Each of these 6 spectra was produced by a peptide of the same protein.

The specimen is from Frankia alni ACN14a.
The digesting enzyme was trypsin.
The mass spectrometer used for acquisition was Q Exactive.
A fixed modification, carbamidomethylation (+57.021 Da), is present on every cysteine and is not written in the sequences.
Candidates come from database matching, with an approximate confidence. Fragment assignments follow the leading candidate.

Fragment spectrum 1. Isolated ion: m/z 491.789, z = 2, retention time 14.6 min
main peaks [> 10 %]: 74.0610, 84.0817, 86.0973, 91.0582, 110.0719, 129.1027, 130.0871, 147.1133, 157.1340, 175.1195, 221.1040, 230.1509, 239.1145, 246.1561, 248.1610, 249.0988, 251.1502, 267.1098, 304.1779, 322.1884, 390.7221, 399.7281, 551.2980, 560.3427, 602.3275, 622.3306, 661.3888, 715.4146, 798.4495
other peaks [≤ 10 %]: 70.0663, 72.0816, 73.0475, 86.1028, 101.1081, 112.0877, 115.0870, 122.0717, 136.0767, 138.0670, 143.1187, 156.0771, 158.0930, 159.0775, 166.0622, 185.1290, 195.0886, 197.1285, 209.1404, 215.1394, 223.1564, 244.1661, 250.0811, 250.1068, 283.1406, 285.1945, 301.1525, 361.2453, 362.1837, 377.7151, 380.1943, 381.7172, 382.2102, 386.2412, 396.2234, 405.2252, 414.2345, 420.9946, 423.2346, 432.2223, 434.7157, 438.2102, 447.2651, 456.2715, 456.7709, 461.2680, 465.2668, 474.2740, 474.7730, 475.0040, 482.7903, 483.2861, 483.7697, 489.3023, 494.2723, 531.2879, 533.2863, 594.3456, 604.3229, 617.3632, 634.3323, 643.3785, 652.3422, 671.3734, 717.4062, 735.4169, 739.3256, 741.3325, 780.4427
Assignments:
- 147.1133: y1
- 248.1610: y2
- 361.2453: y3
- 489.3023: y5
- 560.3427: y6
- 661.3888: y7
- 798.4495: y8
- 399.7281: y8 2+
- 456.2715: y9 2+
- 185.1290: b2
- 322.1884: b3
- 423.2346: b4
- 494.2723: b5
- 551.2980: b6
- 622.3306: b7
- 735.4169: b8
- 129.1027: y1-H2O
- 130.0871: y1-NH3
- 230.1509: y2-H2O
- 643.3785: y7-H2O
- 780.4427: y8-H2O
- 390.7221: y8-H2O 2+
- 447.2651: y9-H2O 2+
- 304.1779: b3-H2O
- 405.2252: b4-H2O
- 533.2863: b6-H2O
- 604.3229: b7-H2O
- 717.4062: b8-H2O
- 157.1340: a2
- 197.1285: int(LT-H2O)
- 215.1394: int(LT)
- 221.1040: int(HT-H2O)
- 223.1564: int(LH-CO)
- 239.1145: int(HT)
- 251.1502: int(LH)
- 301.1525: int(TAGA)
- 74.0610: T immonium
- 84.0817: K-NH3 immonium
- 86.0973: L/I immonium
- 101.1081: K immonium
- 110.0719: H immonium
- 456.7709: y9 2+ isotope
Match: ALHTAGALTK, probability 0.99
Further peaks fit a co-eluting peptide: EHIAVGEAR (2+, m/z 491.26): y1 175.1195, y2 246.1561, b2 267.1098, b3 380.1943, y4 432.2223, y5 531.2879, y6 602.3275, y7 715.4146

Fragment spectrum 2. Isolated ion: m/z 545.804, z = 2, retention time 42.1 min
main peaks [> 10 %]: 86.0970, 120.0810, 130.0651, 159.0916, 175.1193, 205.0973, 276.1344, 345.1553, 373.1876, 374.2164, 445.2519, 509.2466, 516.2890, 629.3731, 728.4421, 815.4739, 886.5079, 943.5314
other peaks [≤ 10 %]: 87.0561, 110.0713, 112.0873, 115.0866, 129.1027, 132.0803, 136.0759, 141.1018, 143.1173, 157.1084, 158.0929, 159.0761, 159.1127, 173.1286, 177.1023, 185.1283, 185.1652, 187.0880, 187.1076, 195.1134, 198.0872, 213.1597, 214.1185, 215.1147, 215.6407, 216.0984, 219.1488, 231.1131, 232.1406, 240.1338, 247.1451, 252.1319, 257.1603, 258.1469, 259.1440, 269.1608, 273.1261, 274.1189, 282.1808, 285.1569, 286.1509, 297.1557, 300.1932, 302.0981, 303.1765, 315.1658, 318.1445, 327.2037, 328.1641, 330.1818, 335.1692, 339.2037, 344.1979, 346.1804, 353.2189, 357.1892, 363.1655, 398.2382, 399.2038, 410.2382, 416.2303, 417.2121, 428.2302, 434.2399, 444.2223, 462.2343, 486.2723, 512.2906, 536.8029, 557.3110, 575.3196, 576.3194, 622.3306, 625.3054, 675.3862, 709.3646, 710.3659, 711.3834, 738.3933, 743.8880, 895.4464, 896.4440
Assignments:
- 175.1193: y1
- 232.1406: y2
- 303.1765: y3
- 374.2164: y4
- 445.2519: y5
- 516.2890: y6
- 629.3731: y7
- 728.4421: y8
- 815.4739: y9
- 886.5079: y10
- 943.5314: y11
- 205.0973: b2
- 276.1344: b3
- 363.1655: b4
- 462.2343: b5
- 575.3196: b6
- 157.1084: y1-H2O
- 158.0929: y1-NH3
- 215.1147: y2-NH3
- 286.1509: y3-NH3
- 357.1892: y4-NH3
- 428.2302: y5-NH3
- 187.0880: b2-H2O
- 345.1553: b4-H2O
- 444.2223: b5-H2O
- 557.3110: b6-H2O
- 177.1023: a2
- 335.1692: a4
- 434.2399: a5
- 536.8029: precursor-H2O 2+
- 159.0761: int(AS)
- 159.1127: int(SV-CO)
- 185.1283: int(LA)
- 185.1652: int(VL-CO)
- 187.1076: int(SV)
- 198.0872: int(GAS-H2O)
- 213.1597: int(VL)
- 214.1185: int(AAA)
- 216.0984: int(GAS)
- 240.1338: int(ASV-H2O)
- 258.1469: int(ASV)
- 282.1808: int(SVL-H2O)
- 285.1569: int(AAAA)
- 300.1932: int(SVL)
- 315.1658: int(GASV)
- 327.2037: int(LAAA)
- 86.0970: L/I immonium
- 112.0873: R-NH3 immonium
- 120.0810: F immonium
Match: FGASVLAAAAGR, probability 0.99
Further peaks fit a co-eluting peptide: NQRPELWSLYNGR (3+, m/z 544.95): y4 509.2466, y5 622.3306, b5 625.3054, y6 709.3646, b6 738.3933, y7 895.4464

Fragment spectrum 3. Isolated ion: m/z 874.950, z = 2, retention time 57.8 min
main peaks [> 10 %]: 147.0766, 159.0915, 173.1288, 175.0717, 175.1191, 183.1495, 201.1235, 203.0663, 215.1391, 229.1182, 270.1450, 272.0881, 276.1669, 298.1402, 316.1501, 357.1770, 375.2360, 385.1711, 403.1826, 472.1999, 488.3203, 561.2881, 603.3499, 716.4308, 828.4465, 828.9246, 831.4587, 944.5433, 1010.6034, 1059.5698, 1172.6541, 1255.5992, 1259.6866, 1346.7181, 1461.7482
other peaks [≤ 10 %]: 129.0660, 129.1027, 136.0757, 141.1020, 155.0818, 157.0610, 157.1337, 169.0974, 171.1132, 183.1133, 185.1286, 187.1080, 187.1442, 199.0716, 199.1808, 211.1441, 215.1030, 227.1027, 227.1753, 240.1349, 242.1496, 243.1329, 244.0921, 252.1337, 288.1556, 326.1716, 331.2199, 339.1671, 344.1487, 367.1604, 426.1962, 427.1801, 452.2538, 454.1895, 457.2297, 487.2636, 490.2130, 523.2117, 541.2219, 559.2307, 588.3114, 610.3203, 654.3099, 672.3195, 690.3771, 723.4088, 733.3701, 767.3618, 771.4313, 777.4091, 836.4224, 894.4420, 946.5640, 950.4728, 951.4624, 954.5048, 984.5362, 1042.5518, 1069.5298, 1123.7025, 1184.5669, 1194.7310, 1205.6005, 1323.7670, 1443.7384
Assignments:
- 175.1191: y1
- 276.1669: y2
- 375.2360: y3
- 488.3203: y4
- 603.3499: y5
- 716.4308: y6
- 831.4587: y7
- 944.5433: y8
- 1059.5698: y9
- 1172.6541: y10
- 1259.6866: y11
- 1346.7181: y12
- 1461.7482: y13
- 175.0717: b2
- 288.1556: b3
- 403.1826: b4
- 490.2130: b5
- 1042.5518: y9-NH3
- 1443.7384: y13-H2O
- 157.0610: b2-H2O
- 270.1450: b3-H2O
- 385.1711: b4-H2O
- 472.1999: b5-H2O
- 672.3195: b7-H2O
- 147.0766: a2
- 173.1288: int(SL-CO)
- 183.1133: int(SL-H2O)
- 201.1235: int(SL)
- 203.0663: int(DS)
- 229.1182: int(LD)
- 298.1402: int(SLD-H2O)
- 316.1501: int(SLD)
- 344.1487: int(DLD)
- 457.2297: int(LDLD)
Match: SSLDSSLDLDLDLVTR, probability 0.99

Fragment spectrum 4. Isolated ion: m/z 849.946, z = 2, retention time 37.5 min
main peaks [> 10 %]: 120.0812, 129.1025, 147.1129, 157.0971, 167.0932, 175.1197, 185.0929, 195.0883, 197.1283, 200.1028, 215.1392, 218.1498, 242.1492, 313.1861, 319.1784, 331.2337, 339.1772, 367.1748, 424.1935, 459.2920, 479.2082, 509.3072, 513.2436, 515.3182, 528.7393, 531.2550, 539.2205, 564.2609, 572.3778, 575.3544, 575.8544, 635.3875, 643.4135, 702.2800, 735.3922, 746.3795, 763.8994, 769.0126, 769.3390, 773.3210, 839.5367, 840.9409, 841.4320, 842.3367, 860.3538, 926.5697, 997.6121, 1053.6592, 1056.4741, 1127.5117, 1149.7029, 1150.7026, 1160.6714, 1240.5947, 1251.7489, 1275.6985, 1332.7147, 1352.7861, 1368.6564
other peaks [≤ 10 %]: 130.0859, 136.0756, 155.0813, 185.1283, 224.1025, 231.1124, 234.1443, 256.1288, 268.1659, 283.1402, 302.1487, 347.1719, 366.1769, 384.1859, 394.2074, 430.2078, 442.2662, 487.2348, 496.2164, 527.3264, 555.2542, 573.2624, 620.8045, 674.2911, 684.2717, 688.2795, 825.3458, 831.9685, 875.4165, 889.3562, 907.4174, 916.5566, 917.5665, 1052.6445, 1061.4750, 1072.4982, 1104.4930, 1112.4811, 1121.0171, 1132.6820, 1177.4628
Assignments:
- 147.1129: y1
- 218.1498: y2
- 331.2337: y3
- 459.2920: y4
- 572.3778: y5
- 643.4135: y6
- 839.5367: y8
- 926.5697: y9
- 997.6121: y10
- 1160.6714: y11
- 1275.6985: y12
- 1332.7147: y13
- 735.3922: y14 2+
- 763.8994: y15 2+
- 367.1748: b4
- 424.1935: b5
- 539.2205: b6
- 702.2800: b7
- 773.3210: b8
- 860.3538: b9
- 479.2082: b10 2+
- 1056.4741: b11
- 528.7393: b11 2+
- 1127.5117: b12
- 564.2609: b12 2+
- 1240.5947: b13
- 620.8045: b13 2+
- 1368.6564: b14
- 129.1025: y1-H2O
- 130.0859: y1-NH3
- 442.2662: y4-NH3
- 155.0813: b2-H2O
- 684.2717: b7-H2O
- 842.3367: b9-H2O
- 555.2542: b12-H2O 2+
- 339.1772: a4
- 674.2911: a7
- 840.9409: precursor-H2O 2+
- 841.4320: precursor-NH3 2+
- 157.0971: int(SP-CO)
- 167.0932: int(GH-CO)
- 185.0929: int(SP)
- 185.1283: int(AL)
- 195.0883: int(GH)
- 197.1283: int(PV)
- 242.1492: int(LQ)
- 256.1288: int(ASP)
- 268.1659: int(PVA)
- 313.1861: int(ALQ)
- 509.3072: int(PVALQ)
- 136.0756: Y immonium
Match: TAGHGDYASPVALQLAK, probability 0.99
Further peaks fit a co-eluting peptide: AGAFTTPPAQLKPALSK (2+, m/z 849.48): b3 200.1028, y2 234.1443, b4 347.1719, y5 515.3182, y10 1052.6445, y11 1149.7029

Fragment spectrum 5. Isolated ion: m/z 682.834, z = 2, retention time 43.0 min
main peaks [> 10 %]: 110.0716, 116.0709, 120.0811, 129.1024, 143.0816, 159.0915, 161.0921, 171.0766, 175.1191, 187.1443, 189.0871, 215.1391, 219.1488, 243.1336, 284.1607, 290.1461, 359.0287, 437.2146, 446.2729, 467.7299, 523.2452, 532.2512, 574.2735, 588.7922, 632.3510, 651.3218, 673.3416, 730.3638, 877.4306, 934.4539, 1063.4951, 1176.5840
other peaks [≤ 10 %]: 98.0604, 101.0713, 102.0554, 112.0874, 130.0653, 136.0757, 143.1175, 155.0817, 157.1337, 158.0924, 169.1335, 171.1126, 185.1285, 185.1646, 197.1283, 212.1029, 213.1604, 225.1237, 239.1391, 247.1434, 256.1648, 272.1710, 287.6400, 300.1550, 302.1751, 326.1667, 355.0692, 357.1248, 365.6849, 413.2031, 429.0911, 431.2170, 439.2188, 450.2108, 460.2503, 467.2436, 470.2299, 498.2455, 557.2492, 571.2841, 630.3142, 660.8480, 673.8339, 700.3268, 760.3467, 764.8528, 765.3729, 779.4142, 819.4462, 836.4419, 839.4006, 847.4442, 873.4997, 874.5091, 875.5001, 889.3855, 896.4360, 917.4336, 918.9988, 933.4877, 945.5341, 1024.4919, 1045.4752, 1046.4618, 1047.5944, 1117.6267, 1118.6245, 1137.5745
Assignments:
- 175.1191: y1
- 290.1461: y2
- 437.2146: y3
- 574.2735: y4
- 673.3416: y5
- 730.3638: y6
- 365.6849: y6 2+
- 877.4306: y7
- 439.2188: y7 2+
- 934.4539: y8
- 467.7299: y8 2+
- 1063.4951: y9
- 532.2512: y9 2+
- 1176.5840: y10
- 588.7922: y10 2+
- 189.0871: b2
- 302.1751: b3
- 431.2170: b4
- 158.0924: y1-NH3
- 557.2492: y4-NH3
- 917.4336: y8-NH3
- 1046.4618: y9-NH3
- 523.2452: y9-H2O 2+
- 630.3142: y11-H2O 2+
- 171.0766: b2-H2O
- 284.1607: b3-H2O
- 413.2031: b4-H2O
- 470.2299: b5-H2O
- 161.0921: a2
- 673.8339: precursor-H2O 2+
- 187.1443: int(TL-CO)
- 197.1283: int(TL-H2O)
- 215.1391: int(TL)
- 225.1237: int(LE-H2O)
- 243.1336: int(LE)
- 300.1550: int(LEG)
- 102.0554: E immonium
- 110.0716: H immonium
- 112.0874: R-NH3 immonium
- 120.0811: F immonium
Match: STLEGFGVHFDR, probability 0.99
Further peaks fit a co-eluting peptide: VKLQGLFEGSMR (2+, m/z 682.87): y4 450.2108, y8 896.4360, y9 1024.4919, y10 1137.5745

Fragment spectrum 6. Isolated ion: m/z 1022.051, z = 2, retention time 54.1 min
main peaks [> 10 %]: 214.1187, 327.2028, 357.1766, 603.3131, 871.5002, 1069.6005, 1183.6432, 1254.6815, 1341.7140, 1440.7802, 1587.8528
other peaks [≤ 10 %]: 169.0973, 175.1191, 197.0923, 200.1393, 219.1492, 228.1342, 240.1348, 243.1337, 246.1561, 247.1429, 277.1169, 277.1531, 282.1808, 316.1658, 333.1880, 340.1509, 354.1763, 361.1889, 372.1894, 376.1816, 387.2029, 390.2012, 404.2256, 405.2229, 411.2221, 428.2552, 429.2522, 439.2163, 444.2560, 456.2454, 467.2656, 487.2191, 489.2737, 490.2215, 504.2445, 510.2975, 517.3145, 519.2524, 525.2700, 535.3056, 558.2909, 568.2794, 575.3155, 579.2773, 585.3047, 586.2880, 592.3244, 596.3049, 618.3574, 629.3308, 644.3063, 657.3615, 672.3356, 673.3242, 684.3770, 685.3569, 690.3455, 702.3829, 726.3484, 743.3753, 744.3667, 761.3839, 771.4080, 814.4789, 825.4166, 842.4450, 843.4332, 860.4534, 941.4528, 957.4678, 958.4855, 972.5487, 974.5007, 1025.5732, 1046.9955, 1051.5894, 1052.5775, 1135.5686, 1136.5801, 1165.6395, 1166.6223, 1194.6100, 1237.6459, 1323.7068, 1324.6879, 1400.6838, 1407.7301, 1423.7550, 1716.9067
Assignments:
- 175.1191: y1
- 246.1561: y2
- 333.1880: y3
- 404.2256: y4
- 517.3145: y5
- 618.3574: y6
- 814.4789: y8
- 871.5002: y9
- 972.5487: y10
- 1069.6005: y11
- 535.3056: y11 2+
- 1183.6432: y12
- 592.3244: y12 2+
- 1254.6815: y13
- 1341.7140: y14
- 1440.7802: y15
- 1587.8528: y16
- 1716.9067: y17
- 214.1187: b2
- 327.2028: b3
- 456.2454: b4
- 603.3131: b5
- 702.3829: b6
- 860.4534: b8
- 974.5007: b9
- 316.1658: y3-NH3
- 387.2029: y4-NH3
- 1051.5894: y11-H2O
- 1052.5775: y11-NH3
- 1165.6395: y12-H2O
- 1166.6223: y12-NH3
- 1237.6459: y13-NH3
- 1323.7068: y14-H2O
- 1324.6879: y14-NH3
- 1423.7550: y15-NH3
- 197.0923: b2-NH3
- 439.2163: b4-NH3
- 585.3047: b5-H2O
- 586.2880: b5-NH3
- 684.3770: b6-H2O
- 685.3569: b6-NH3
- 771.4080: b7-H2O
- 842.4450: b8-H2O
- 843.4332: b8-NH3
- 957.4678: b9-NH3
- 1407.7301: b14-H2O
- 575.3155: a5
- 200.1393: int(NL-CO)
- 219.1492: int(FV-CO)
- 228.1342: int(NL)
- 243.1337: int(LE)
- 247.1429: int(FV)
- 277.1169: int(EF)
- 357.1766: int(NLE)
- 372.1894: int(VSAN)
- 390.2012: int(LEF)
- 489.2737: int(LEFV)
- 504.2445: int(NLEF)
Match: VNLEFVSANPTGPVTLASAR, probability 0.99

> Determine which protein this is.
Arginine--tRNA ligase (argS, Q0RD93).

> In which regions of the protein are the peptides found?
TAGHGDYASPVALQLAK (38-54), VNLEFVSANPTGPVTLASAR (122-141), FGASVLAAAAGR (176-187), STLEGFGVHFDR (239-250), ALHTAGALTK (256-265), SSLDSSLDLDLDLVTR (404-419).

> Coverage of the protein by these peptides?
Residue count: 87 covered of 552 total (16%).